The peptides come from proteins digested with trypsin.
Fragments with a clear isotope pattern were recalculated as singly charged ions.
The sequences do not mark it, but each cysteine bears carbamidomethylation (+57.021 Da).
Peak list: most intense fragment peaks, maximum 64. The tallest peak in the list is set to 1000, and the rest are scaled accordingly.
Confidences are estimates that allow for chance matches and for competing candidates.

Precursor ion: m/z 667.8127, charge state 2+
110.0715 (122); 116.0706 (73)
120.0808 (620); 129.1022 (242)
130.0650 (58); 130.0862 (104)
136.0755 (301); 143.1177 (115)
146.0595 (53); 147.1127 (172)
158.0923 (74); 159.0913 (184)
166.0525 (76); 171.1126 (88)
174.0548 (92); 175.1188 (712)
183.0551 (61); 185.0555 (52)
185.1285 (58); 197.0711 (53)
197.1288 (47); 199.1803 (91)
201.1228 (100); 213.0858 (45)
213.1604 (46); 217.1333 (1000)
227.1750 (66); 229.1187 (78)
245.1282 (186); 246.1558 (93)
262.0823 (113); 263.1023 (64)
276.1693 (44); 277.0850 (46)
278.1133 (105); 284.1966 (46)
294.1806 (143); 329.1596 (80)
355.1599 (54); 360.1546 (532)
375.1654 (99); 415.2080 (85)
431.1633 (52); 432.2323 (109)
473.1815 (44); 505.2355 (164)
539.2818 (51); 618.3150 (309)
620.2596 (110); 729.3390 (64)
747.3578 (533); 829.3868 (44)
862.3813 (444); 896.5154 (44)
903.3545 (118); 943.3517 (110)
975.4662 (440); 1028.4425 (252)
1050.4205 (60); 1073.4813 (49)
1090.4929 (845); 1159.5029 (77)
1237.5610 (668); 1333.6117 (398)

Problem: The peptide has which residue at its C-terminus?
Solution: Arginine [R].

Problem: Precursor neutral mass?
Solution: (m/z − 1.00728) × 2 = 1333.611 Da.

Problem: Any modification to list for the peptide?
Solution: No, none to report.

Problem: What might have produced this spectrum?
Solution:
1. PFDLDEWWAR - very high, 99%

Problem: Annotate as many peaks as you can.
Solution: 175.1188 = y1+; 246.1558 = y2+; 432.2323 = y3+; 618.3150 = y4+; 747.3578 = y5+; 862.3813 = y6+; 975.4662 = y7+; 1090.4929 = y8+; 1237.5610 = y9+; 245.1282 = b2+; 360.1546 = b3+; 158.0923 = y1-NH3+; 415.2080 = y3-NH3+; 729.3390 = y5-H2O+; 217.1333 = a2+; 201.1228 = int. DL-CO; 229.1187 = int. DL; 263.1023 = int. FD; 120.0808 = F immonium; 159.0913 = W immonium

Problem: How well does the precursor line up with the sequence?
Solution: Compared with the calculated m/z (667.8118), the error amounts to +1.3 ppm.

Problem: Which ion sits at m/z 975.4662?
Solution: Ion: y7+. m/z: 975.4662. Corresponds to the last 7 residues (LDEWWAR), charge 1+.